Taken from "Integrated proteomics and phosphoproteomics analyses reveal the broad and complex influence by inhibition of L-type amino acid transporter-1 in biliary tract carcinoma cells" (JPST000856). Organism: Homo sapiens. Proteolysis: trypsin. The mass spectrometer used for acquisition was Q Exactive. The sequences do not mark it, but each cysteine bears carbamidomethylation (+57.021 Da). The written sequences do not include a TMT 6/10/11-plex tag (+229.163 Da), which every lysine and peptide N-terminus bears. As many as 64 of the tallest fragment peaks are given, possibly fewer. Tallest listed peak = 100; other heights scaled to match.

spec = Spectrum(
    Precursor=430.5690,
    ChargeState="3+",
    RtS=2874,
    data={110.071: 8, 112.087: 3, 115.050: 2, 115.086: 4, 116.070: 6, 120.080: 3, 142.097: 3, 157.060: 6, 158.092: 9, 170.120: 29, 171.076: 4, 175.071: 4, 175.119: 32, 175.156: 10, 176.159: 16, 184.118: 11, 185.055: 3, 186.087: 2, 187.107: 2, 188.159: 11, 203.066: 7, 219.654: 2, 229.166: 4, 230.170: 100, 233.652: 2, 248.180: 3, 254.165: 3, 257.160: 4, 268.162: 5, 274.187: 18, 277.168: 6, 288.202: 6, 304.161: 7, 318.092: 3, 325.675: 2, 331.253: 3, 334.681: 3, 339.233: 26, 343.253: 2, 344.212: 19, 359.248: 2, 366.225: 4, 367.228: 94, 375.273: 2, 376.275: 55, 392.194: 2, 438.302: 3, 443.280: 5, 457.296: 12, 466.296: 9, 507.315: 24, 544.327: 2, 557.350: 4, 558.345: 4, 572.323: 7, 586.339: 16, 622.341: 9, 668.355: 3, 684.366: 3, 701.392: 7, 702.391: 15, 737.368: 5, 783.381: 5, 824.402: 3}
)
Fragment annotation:
376.275,y1 +K
507.315,y2 +M
622.341,y3 +D
737.368,y4 +D
824.402,y5 +S
367.228,b1 +H
184.118,b1(2+)
466.296,b2 +V
233.652,b2(2+)
277.168,b3(2+) +S
668.355,b4 +D
334.681,b4(2+)
783.381,b5 +D
392.194,b5(2+)
359.248,y1-NH3
268.162,b3-H2O(2+)
325.675,b4-H2O(2+)
339.233,a1
438.302,a2
175.071,internal SD-CO
185.055,internal SD-H2O
187.107,internal VS
203.066,internal SD
318.092,internal SDD
110.071,immonium H
230.170,whole tag
Peptide call: HVSDDMK - 99%
Modifications: only the fixed ones | Formula: C49[13C]8H94N12[15N]2O17S | Protein: Adenylyl cyclase-associated protein 1 (CAP1, Q01518) | Protein positions: 273-279 | Taxon: Homo sapiens